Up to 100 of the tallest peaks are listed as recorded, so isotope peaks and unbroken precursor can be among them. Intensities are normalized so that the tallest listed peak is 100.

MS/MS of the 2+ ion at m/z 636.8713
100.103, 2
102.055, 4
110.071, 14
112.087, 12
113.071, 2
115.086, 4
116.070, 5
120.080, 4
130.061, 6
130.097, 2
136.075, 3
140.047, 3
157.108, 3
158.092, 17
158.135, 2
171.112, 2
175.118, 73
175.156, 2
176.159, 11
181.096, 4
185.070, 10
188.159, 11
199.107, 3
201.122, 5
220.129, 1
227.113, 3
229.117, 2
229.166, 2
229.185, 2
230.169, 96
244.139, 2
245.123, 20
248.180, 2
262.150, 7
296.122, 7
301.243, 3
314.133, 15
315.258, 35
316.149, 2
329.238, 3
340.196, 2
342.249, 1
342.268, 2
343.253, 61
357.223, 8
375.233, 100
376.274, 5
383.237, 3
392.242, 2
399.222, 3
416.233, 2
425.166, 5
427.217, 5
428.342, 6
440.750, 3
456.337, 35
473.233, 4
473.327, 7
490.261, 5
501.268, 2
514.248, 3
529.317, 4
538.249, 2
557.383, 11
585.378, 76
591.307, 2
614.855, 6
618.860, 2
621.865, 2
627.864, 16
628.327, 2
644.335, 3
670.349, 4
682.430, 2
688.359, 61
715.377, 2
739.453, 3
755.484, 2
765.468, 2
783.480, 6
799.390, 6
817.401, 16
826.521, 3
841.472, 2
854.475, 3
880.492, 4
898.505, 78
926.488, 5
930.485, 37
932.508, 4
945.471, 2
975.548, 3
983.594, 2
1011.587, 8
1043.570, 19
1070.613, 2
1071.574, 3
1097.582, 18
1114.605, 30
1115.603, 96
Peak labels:
102.055,Imm-E
112.087,Imm-R-NH3
157.108,y1-H2O
158.092,y1-NH3
171.112,int(PT-CO)
175.118,y1
181.096,int(PT-H2O)
199.107,int(PT)
201.122,int(LS)
229.117,int(DL)
230.169,whole tag
244.139,y2-H2O
245.123,y2-NH3
262.150,y2
296.122,int(PTD-H2O)
314.133,int(PTD)
315.258,a1
316.149,int(DLS)
343.253,b1
357.223,y3-H2O
375.233,y3
427.217,int(PTDL)
428.342,a2
456.337,b2
473.233,y4-NH3
490.261,y4
514.248,int(PTDLS)
557.383,a3
585.378,b3
591.307,y5
627.864,parent-H2O++
670.349,y6-H2O
682.430,b4
688.359,y6
755.484,a5
765.468,b5-H2O
783.480,b5
799.390,y7-H2O
817.401,y7
880.492,b6-H2O
898.505,b6
930.485,y8
983.594,a7
1011.587,b7
Hits: {"[TMT6plex]-LIEPTDLSR": 0.99}
Modifications: a TMT 6/10/11-plex tag on the N-terminus
Calculated mass: 1271.7288 Da
Share of listed intensity explained: 71%
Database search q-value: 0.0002
Source protein: Wiskott-Aldrich syndrome protein family member (NEMVEDRAFT_v1g129274, A7SRY9)
Protein's organism: Nematostella vectensis
Observed mass: 1271.728 Da
Order not shown by the fragments: none

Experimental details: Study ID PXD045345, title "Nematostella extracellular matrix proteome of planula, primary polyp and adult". The sample was sourced from Nematostella vectensis. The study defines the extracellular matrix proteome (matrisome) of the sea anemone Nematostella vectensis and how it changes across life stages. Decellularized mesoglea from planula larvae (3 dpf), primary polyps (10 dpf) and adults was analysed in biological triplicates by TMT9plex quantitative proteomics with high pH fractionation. Sample conditions: material: decellularized mesoglea (extracellular matrix). Digest: trypsin. The instrument was Q Exactive.